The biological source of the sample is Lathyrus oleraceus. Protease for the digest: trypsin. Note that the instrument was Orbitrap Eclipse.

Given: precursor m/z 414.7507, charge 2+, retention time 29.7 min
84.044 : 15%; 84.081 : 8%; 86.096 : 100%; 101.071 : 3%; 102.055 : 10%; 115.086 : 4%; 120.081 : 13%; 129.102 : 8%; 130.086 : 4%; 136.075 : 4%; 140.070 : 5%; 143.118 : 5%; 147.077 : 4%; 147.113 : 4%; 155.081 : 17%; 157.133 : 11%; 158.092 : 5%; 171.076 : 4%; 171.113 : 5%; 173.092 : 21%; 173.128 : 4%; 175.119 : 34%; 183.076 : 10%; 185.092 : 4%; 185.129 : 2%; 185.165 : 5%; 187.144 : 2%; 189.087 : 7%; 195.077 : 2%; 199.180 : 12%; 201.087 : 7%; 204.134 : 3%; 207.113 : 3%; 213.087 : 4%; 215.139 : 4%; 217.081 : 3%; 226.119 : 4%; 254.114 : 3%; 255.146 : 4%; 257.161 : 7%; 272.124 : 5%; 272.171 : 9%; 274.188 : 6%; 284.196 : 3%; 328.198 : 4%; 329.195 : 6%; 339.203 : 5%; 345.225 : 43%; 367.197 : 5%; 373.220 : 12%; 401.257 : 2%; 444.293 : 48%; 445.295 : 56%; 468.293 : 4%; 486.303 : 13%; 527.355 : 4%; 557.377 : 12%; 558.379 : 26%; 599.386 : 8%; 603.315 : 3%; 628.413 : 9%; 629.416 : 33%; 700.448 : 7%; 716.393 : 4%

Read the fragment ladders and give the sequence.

A neutral mass of 827.487 Da follows from the precursor at m/z 414.7507 with charge 2+.

y ions read from the C-terminal end; the starting point is water plus a proton (19.018):
y1 175.119: +156.101 = R
y2 274.188: +99.069 = V
y3 345.225: +71.037 = A
y4 444.293: +99.068 = V
y5 557.377: +113.084 = L/I
y6 628.413: +71.036 = A
Delta mass, final y ion to intact peptide (MH+): 200.08 = a gap (could be A + E, in either order)

From the N-terminus, the b series, with one proton (1.007) as its origin:
b2 201.087: +200.080 = a gap (could be A + E, in either order)
b3 272.124: +71.037 = A

Sequence with mass gaps: {200.080}ALVAVR. L is written for L/I.

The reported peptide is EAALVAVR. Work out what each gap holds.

Gap 200.080 -> EA (200.080)
The peptide's calculated mass is 827.487 Da.

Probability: 99%
Marked peaks: Imm-E-H2O = 84.04, Imm-L/I = 86.10, a1 = 102.06, int. VA-CO = 143.12, int. AL-CO = 157.13, y1-NH3 = 158.09, int. VA = 171.11, a2 = 173.09, y1 = 175.12, b2-H2O = 183.08, int. AL = 185.13, b2 = 201.09, b3-H2O = 254.11, y2-NH3 = 257.16, b3 = 272.12, y2 = 274.19, int. ALV = 284.20, y3-NH3 = 328.20, y3 = 345.23, b4-H2O = 367.20, y4 = 444.29, y5 = 557.38, y6 = 628.41